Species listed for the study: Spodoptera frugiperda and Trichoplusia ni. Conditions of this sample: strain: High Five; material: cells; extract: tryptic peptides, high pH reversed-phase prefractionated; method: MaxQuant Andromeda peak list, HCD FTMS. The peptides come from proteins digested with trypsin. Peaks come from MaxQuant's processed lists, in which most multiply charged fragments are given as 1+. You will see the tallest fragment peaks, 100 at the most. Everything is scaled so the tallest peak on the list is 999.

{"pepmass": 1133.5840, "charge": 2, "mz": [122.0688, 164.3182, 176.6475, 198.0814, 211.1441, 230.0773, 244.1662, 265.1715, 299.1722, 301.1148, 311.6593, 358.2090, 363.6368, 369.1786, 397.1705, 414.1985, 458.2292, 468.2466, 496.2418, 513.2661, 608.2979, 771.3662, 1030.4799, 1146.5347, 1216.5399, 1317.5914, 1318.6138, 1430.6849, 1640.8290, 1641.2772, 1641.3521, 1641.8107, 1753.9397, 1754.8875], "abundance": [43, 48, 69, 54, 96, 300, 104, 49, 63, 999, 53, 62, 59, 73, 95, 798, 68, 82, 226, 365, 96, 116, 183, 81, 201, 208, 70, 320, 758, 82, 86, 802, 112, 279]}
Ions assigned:
- y2+ +PK, 244.17
- y3+ +N, 358.21
- y5+ +SY, 608.30
- y6+ +Y, 771.37
- y9+ +STA, 1030.48
- y11+ +AD, 1216.54
- y12+ +T, 1317.59
- y13+ +L, 1430.68
- y15+ +PI, 1640.83
- b2+ +DN, 230.08
- b3+ +A, 301.11
- b4+ +L, 414.20
- b5+ +V, 513.27
- b4-NH3+, 397.17
- b5-NH3+, 496.24
- int. LP, 211.14
- int. NAL, 299.17
Rank 1: DNALVLPILTADSTAYSYNPK (very high, 99%)
Mods: none
Chemical formula: C102H160N24O34
Theoretical neutral mass: 2265.1529 Da
Mass error: +0.3 ppm
Cleavages seen: 13 of 20
Protein match: Dolichyl-diphosphooligosaccharide--protein glycosyltransferase 48 kDa subunit (LOC113504454, A0A7E5WQV8)
Protein's organism: Trichoplusia ni
Neutral mass: 2265.153 Da
Residues the ladder does not order: D1-N2, P7-I8, A11-D12, S13-A15, S17-Y18, P20-K21